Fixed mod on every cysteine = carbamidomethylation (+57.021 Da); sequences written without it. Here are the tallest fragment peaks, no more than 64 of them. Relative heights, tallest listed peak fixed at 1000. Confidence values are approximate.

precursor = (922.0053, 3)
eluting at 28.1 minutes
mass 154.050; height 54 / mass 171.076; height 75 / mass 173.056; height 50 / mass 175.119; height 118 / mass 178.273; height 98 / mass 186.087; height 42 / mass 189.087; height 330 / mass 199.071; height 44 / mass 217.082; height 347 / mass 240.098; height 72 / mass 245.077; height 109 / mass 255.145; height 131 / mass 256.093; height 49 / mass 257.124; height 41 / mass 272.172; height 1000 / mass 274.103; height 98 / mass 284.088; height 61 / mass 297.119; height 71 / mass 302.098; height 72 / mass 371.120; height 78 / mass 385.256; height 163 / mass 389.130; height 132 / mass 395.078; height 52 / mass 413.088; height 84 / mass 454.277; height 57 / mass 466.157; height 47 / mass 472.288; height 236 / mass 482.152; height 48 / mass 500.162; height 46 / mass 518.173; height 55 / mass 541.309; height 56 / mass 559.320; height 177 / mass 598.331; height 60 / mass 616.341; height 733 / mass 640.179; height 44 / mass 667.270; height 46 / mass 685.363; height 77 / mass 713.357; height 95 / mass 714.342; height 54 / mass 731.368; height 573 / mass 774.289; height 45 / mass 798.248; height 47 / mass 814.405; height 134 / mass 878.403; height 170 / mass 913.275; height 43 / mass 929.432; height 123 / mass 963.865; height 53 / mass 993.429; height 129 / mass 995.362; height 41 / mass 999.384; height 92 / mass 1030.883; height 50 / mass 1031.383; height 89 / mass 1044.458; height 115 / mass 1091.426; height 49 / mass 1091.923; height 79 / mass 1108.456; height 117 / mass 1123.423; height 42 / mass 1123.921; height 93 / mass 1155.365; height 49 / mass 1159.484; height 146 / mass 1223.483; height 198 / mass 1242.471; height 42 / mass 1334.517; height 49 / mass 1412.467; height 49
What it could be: {"SEGDEGQADEDEQQDDDM(ox)NGSSLPR with an aluminium ion in place of three protons (+23.958 Da); the site is not settled": "high"}
Protein: DNA replication licensing factor MCM6 (MCM6, P53091) | Position in protein: 206-230 | Organism: Saccharomyces cerevisiae
Ions assigned: {"int(GD)": 173.056, "y1": 175.119, "int(GQ)": 186.087, "a2": 189.087, "b2-H2O": 199.071, "b2": 217.082, "int(DE)": 245.077, "y2-NH3": 255.145, "b3-H2O": 256.093, "int(QQ)": 257.124, "y2": 272.172, "b3": 274.103, "int(EGD-H2O)": 284.088, "int(EGD)": 302.098, "b4-H2O": 371.120, "y3": 385.256, "b4": 389.130, "y4-H2O": 454.277, "y4": 472.288, "b5-H2O": 500.162, "b5": 518.173, "y5-H2O": 541.309, "y5": 559.320, "y6-H2O": 598.331, "y6": 616.341, "y12-NH3^2+": 667.270, "y7-NH3": 713.357, "b8": 774.289, "b9": 913.275, "y18-CH4SO^2+": 999.384, "y18^2+": 1031.383, "y20-CH4SO^2+": 1091.923, "y20^2+": 1123.921}

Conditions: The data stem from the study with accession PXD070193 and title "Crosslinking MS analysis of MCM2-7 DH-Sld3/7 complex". The sample was taken from Saccharomyces cerevisiae. Crosslinking mass spectrometry was used to check the 3D organisation of the phosphorylated MCM2-7 double hexamer bound to Sld3-Sld7, especially the flexible Sld3/7 regions, in support of cryo-EM models. A single BS3-crosslinked preparation was digested and fractionated by size exclusion chromatography, and each fraction was analysed by LC-MS/MS, with some fractions injected twice. Conditions of this sample: run type: fraction series; material: purified MCM2-7 double hexamer-Sld3/Sld7 protein complex; treatment: BS3 crosslinking; dose: 5 mM BS3; extract: tryptic peptides, size exclusion enriched crosslinked peptides; fraction: SEC fraction 9. The peptides come from proteins digested with trypsin. The data come from Orbitrap Fusion Lumos.